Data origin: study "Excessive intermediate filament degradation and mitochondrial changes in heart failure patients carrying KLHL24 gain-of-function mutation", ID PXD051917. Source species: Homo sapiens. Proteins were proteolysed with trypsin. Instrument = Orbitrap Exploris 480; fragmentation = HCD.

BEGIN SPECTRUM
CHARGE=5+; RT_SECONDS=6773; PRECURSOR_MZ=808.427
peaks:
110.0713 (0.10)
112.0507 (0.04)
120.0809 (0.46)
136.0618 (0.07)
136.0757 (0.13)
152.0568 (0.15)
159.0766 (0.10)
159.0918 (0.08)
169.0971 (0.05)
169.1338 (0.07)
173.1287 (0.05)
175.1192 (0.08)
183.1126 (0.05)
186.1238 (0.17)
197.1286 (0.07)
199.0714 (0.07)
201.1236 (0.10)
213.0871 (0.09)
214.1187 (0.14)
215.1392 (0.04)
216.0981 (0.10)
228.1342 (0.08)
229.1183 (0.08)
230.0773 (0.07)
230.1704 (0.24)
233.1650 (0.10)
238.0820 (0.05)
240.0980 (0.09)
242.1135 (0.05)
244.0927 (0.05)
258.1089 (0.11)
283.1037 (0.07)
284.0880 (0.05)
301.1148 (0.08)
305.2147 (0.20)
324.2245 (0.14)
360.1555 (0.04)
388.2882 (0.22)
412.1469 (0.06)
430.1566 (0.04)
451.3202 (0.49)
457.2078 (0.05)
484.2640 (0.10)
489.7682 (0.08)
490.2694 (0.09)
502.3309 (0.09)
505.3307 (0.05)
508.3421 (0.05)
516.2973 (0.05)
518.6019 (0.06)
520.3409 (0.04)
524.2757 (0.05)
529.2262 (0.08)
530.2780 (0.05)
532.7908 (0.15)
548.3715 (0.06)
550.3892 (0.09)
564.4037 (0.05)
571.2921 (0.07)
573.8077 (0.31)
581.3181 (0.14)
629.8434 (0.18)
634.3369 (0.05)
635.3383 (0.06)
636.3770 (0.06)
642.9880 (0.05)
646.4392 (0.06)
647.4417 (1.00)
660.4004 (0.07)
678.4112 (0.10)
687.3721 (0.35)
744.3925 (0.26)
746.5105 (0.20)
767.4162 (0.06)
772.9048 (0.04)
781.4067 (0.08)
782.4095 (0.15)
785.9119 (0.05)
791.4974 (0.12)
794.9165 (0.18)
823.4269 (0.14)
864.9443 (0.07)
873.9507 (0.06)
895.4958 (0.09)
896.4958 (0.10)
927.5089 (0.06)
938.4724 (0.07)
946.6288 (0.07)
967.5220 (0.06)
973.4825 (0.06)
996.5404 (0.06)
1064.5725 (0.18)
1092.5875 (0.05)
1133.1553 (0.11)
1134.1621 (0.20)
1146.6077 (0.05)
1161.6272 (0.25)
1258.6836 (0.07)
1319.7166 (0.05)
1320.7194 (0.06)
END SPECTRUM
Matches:
* [TMTpro]-RAEQIEDINNTGTESASEEGDDSLLITVVPVK[TMTpro], 90%
Modified residues: a TMTpro tag on the N-terminus and a TMTpro tag on K32
Chemical formula: C159[13C]14H287N41[15N]4O64
Calculated mass: 4037.0938 Da
Share of listed intensity explained: 35%
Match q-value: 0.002
Protein match: Nexilin (NEXN, Q0ZGT2)
Precursor neutral mass: 4037.099 Da
Ions assigned: intact tag (305.2147) | y3++ (324.2245) | y1 (451.3202) | internal DINN (457.2078) | b6++ (516.2973) | y2 (550.3892) | b7++ (573.8077) | y3 (647.4417) | b9++ (687.3721) | b10++ (744.3925) | y4 (746.5105) | b11-H2O++ (785.9119) | b11++ (794.9165) | b12++ (823.4269) | b13-H2O++ (864.9443) | b13++ (873.9507) | b14++ (938.4724) | y6 (946.6288) | b15-NH3++ (973.4825) | b7 (1146.6077)